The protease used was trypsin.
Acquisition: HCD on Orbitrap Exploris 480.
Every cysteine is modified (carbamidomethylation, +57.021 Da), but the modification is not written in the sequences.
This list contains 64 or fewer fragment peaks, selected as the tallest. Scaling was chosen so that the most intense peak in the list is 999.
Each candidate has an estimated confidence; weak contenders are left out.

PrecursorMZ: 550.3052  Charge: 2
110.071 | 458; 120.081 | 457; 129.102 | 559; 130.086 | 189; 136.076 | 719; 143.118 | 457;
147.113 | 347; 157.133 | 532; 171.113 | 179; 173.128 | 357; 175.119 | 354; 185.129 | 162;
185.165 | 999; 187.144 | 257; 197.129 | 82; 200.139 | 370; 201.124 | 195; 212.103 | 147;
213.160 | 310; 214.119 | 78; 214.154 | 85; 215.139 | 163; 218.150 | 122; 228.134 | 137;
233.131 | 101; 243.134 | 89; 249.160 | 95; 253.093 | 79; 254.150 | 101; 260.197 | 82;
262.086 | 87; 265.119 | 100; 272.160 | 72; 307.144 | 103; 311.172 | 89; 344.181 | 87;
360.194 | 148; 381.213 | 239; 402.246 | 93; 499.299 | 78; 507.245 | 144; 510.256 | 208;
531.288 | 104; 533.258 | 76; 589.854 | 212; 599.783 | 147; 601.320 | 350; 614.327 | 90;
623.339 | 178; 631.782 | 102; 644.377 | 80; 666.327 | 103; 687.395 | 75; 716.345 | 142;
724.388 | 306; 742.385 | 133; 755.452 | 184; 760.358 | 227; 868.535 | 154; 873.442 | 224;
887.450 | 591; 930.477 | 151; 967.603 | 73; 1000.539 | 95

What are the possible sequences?
VLYTIEYAK, probability 99%

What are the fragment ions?
* 185.165 = a2
* 136.076 = immonium Y
* 887.450 = y7
* 129.102 = y1-H2O
* 200.139 = y2-H2O
* 147.113 = y1
* 213.160 = b2
* 724.388 = y6
* 381.213 = y3
* 510.256 = y4
* 201.124 = y2-NH3
* 130.086 = y1-NH3
* 623.339 = y5
* 507.245 = int(YTIE)
* 218.150 = y2
* 1000.539 = y8
* 344.181 = int(TIE)

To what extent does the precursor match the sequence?
The calculated m/z equals 550.3053; accordingly, the error equals -0.2 ppm.

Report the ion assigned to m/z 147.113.
The peak at m/z 147.113 is y1: the last residue (K), charge 1+.

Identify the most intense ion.
Peak m/z 185.165 -> a2: the first 2 residues (VL), charge 1+, minus CO.

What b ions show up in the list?
b2.